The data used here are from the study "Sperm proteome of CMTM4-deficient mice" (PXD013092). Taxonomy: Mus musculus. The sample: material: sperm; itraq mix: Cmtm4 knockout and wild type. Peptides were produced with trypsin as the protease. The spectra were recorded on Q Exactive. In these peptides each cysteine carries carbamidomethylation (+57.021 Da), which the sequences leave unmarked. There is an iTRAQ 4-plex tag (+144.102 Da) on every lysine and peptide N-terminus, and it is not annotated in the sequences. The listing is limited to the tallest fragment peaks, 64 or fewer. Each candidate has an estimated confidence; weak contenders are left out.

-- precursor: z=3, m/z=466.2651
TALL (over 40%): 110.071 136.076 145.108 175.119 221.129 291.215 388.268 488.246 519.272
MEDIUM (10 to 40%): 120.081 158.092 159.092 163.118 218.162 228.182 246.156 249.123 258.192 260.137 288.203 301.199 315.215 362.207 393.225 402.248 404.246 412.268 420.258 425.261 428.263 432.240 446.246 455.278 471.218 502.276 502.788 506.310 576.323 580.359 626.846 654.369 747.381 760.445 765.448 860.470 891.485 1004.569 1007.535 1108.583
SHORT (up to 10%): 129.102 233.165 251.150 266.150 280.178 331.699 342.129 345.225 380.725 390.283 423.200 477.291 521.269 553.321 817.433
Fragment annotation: y1 (175.119); imm. H (110.071); imm. Y (136.076); cleaved tag (145.108); b2 (315.215); y5 (654.369); b3 (412.268); y1-NH3 (158.092); b5 (580.359); y3 (425.261); y2 (288.203); y6 (817.433); y4 (553.321); int PPA (266.150)
Likeliest peptide: GLPPAYTQHLR
Posterior probability: 99%
Mods: only the fixed ones
Chemical formula: C61[13C]3H101N18[15N]O16
Calculated mass: 1395.7745 Da
Error: -0.7 ppm
Protein match: Tektin bundle-interacting protein 1 (Tektip1, A6H6Q4)
Residues: 104-114
Organism: Mus musculus
Residues the ladder does not order: G1-L2, P4-A5